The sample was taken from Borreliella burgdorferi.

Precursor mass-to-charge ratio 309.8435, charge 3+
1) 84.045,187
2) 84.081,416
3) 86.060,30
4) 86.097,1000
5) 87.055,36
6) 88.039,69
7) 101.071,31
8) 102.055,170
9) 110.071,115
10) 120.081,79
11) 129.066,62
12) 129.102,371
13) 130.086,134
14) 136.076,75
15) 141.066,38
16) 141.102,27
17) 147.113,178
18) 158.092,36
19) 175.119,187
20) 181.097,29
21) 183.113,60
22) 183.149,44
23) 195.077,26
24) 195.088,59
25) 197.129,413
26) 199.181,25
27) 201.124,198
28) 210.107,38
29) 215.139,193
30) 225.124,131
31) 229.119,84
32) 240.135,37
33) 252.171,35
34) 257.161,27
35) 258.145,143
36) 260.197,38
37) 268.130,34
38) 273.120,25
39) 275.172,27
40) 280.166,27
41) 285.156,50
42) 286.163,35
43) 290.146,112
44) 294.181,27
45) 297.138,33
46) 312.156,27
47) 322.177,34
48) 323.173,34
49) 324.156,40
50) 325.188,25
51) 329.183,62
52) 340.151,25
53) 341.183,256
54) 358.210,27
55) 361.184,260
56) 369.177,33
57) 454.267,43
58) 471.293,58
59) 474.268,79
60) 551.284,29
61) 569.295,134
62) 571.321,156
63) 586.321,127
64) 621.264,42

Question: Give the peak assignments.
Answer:
| m/z | ion |
|---|---|
| 175.119 | y1 |
| 290.146 | y2 |
| 361.184 | y3 |
| 181.097 | y3++ |
| 474.268 | y4 |
| 571.321 | y5 |
| 286.163 | y5++ |
| 229.119 | b2 |
| 454.267 | b4 |
| 158.092 | y1-NH3 |
| 273.120 | y2-NH3 |
| 275.172 | b5-H2O++ |
| 88.039 | a1 |
| 201.124 | a2 |
| 84.081 | imm(K-NH3) |
| 86.097 | imm(L/I) |

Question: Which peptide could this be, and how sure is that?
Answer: N(deam)IKPLADR
Confidence in the match: 90%